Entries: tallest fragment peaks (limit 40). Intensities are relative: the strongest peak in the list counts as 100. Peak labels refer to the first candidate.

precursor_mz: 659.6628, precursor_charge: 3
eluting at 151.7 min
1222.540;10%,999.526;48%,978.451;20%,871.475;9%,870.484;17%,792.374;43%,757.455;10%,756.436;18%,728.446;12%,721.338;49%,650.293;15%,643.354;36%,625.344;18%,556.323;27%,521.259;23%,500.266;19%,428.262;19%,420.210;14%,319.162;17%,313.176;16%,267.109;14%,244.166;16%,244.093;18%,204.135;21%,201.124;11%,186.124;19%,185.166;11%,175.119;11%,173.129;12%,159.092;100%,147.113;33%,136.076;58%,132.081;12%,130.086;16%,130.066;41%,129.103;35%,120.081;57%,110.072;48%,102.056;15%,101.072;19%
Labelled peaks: 101.072 = imm Q, 102.056 = imm E, 129.103 = y1-H2O, 130.086 = y1-NH3, 147.113 = y1, 159.092 = imm W, 173.129 = int SI-CO, 186.124 = y2-H2O, 201.124 = int SI, 204.135 = y2, 244.093 = int NE, 313.176 = b6-H2O^2+, 319.162 = y3, 420.210 = y4, 428.262 = b4, 500.266 = b9^2+, 521.259 = y5, 556.323 = b5, 625.344 = b6-H2O, 643.354 = b6, 721.338 = y7, 728.446 = a7, 756.436 = b7, 792.374 = y8, 870.484 = b8, 978.451 = y9, 999.526 = b9
Best hit: RSALQSINEWAAQ(+0.98)TTDGK
Match confidence: 0.99
Modifications: deamidation on Q13 | Molecular formula: C83H133N25O31 | Intensity explained: 69% | From protein: Serpin H1 (SERPINH1, P50454) | Organism: Homo sapiens | Precursor neutral mass: 1975.967 Da | Residues whose order the peaks leave open: R1-L4, A12-Q13

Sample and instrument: Sampled organism(s): Homo sapiens. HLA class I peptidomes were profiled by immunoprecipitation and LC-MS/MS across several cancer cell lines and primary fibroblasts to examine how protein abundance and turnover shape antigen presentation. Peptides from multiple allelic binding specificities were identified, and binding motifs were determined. Method used for fragmentation: HCD.